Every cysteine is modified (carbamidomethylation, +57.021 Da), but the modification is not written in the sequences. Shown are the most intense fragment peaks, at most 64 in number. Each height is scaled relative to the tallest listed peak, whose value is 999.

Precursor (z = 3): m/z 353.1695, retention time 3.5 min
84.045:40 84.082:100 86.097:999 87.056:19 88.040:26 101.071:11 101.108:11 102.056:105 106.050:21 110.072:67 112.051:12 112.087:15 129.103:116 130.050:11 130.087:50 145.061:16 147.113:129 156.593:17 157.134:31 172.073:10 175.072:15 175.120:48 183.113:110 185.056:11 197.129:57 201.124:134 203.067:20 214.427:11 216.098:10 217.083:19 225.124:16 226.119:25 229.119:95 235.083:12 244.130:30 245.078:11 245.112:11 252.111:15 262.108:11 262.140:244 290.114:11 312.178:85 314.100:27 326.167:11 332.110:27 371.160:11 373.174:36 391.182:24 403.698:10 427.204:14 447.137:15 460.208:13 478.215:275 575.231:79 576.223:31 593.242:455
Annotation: 175.120 (y1 +R), 312.178 (y2 +H), 156.593 (y2++), 427.204 (y3 +D), 403.698 (y6++ +HEL), 252.111 (b2 +NH), 326.167 (y5-H2O++), 235.083 (b2-NH3), 371.160 (b3-H2O), 87.056 (a1), 84.045 (Imm-E-H2O), 86.097 (Imm-L/I), 88.040 (Imm-D), 102.056 (Imm-E), 110.072 (Imm-H), 112.087 (Imm-R-NH3)
Call: NHHELDHR (prob. 90%)
Modifications: none
Calculated monoisotopic mass: 1056.4849 Da
Precursor mass error: +1.6 ppm
Intensity explained: 39%
Backbone bonds with an ion: 4 of 7
Protein: Transducin-like enhancer protein 3 (TLE3, Q04726)
Residues: 185-192
Taxon: Homo sapiens
Precursor neutral mass: 1056.487 Da

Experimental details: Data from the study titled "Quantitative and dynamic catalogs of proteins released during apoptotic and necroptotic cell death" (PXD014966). The specimen is from Homo sapiens. Digested with trypsin. Fragmentation method: HCD.